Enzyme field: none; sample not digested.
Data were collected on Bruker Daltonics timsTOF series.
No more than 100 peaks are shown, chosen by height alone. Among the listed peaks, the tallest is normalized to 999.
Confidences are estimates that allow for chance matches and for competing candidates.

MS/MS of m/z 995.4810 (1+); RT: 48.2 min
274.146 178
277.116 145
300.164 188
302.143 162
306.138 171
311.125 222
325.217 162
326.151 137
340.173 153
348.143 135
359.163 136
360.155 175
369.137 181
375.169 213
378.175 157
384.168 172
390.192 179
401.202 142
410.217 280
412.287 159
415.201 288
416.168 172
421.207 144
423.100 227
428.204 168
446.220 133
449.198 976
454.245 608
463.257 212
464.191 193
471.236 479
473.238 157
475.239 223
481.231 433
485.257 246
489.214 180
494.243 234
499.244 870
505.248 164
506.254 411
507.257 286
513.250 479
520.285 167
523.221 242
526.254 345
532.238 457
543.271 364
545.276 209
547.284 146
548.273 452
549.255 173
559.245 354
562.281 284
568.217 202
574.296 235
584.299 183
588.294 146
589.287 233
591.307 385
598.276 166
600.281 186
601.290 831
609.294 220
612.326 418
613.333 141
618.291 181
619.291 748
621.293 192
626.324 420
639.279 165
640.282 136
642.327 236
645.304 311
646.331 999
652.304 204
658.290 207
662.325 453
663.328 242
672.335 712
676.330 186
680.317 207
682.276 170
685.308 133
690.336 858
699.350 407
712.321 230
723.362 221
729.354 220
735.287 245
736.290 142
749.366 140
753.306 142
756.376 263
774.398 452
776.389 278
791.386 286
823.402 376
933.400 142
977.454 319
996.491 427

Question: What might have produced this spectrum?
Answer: ATFELGATW
ID confidence: 0.99

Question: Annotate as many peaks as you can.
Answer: 306.138 y2, 359.163 y3-H2O, 390.192 int(FEL), 421.207 a4, 449.198 b4, 547.284 y5, 562.281 b5, 591.307 a6, 601.290 b6-H2O, 619.291 b6, 672.335 b7-H2O, 676.330 y6, 690.336 b7, 791.386 b8, 823.402 y7, 977.454 precursor-H2O

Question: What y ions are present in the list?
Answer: y2, y5, y6 and y7.

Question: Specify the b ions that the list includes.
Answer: b4, b5, b6, b7 and b8.

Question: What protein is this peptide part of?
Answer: Spermine oxidase (SMOX, Q9NWM0), residues 72 to 80.